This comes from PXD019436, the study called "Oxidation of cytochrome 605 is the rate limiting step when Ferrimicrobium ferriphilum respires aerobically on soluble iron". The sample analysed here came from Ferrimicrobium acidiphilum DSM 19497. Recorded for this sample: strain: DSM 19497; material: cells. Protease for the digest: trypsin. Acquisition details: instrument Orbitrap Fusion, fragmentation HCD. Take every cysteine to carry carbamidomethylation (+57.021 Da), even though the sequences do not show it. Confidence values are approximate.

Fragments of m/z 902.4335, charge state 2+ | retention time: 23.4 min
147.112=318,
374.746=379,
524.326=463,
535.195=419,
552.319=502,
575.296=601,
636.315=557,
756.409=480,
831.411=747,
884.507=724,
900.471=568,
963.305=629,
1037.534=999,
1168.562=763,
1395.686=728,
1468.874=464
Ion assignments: 900.471 -> y7 | 1037.534 -> y8 | 1168.562 -> y9 | 1395.686 -> y11 | 831.411 -> y13^2 | 636.315 -> b6
Assignment: AAHEQVMHSLQYAYR
P(correct): 0.90
Formula: C79H118N24O23S
Monoisotopic mass: 1802.8522 Da
Mass error: +0.1 ppm
Explained intensity: 47%
Bonds covered: 5 of 14
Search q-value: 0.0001
Residues the ladder does not order: H3-E4, Q5-V6, S9-R15